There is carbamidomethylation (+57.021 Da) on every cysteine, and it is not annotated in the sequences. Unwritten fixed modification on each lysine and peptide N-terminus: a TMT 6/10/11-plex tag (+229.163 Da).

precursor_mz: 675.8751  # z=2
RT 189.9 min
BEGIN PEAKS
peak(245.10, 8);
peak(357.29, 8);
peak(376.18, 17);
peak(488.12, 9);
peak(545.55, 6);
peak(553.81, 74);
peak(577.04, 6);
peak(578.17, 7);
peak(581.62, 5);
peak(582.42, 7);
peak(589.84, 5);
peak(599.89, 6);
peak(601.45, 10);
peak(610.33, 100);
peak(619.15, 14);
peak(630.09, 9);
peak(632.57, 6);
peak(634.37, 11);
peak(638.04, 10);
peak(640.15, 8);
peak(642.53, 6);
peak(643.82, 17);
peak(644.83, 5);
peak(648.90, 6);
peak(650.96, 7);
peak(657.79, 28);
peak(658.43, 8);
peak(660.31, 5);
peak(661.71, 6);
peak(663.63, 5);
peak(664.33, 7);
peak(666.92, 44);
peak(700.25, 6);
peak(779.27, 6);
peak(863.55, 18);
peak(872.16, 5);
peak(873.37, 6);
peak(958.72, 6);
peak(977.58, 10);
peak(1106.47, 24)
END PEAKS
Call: LTQQYNELL
Probability: 0.99
Alternative assignments: -
Formula: C58[13C]4H100N13[15N]O19; Calculated mass: 1349.7394 Da; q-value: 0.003; Measured neutral mass: 1349.736 Da; Peptide ends: one end was not made by the enzyme; Order not shown by the fragments: L1-Q3
What each peak is: 245.10 y2, 488.12 y4, 779.27 y6, 700.25 b4, 863.55 b5, 977.58 b6, 1106.47 b7, 634.37 y5-NH3, 666.92 p-H2O++

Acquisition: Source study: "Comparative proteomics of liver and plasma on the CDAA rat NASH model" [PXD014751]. The material is from Rattus norvegicus. Conditions of this sample: strain: Han Wistar (RjHan:WI); time: 12 weeks on diet; diet: CDAA and CSAA animals mixed in one TMT plex. Digested with trypsin. Precursors were fragmented using CID; instrument: Orbitrap Fusion Lumos. MS2 resolution: low (0.5 m/z tolerance).